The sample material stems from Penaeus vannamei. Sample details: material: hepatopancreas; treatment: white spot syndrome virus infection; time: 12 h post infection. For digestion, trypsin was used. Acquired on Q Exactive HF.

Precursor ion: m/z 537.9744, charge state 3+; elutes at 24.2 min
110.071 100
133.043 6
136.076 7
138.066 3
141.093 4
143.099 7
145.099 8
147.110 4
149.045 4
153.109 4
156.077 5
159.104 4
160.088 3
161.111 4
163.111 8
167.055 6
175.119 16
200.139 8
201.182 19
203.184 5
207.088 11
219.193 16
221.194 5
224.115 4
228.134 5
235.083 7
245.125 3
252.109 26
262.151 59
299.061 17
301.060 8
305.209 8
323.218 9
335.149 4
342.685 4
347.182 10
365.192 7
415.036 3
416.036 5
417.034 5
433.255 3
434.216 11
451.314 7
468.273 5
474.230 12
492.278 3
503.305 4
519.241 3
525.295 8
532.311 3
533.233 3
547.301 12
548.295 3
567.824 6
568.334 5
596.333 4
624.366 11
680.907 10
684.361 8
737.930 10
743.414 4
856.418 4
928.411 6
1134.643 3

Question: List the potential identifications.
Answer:
1) HNLIEVK[iTRAQ8plex]PDSR - 99%

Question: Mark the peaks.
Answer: 110.071 -> immonium H, 175.119 -> y(1), 200.139 -> int(NL-CO), 224.115 -> a(2), 228.134 -> int(NL), 235.083 -> b(2)-NH3, 245.125 -> y(2)-NH3, 252.109 -> b(2), 262.151 -> y(2), 347.182 -> b(3)-H2O, 365.192 -> b(3), 474.230 -> y(4), 503.305 -> y(6)²⁺, 567.824 -> y(7)²⁺, 624.366 -> y(8)²⁺, 680.907 -> y(9)²⁺, 737.930 -> y(10)²⁺, 1134.643 -> y(7)

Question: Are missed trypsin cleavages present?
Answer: Missed cleavages: none.

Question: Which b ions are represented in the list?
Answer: b2 and b3.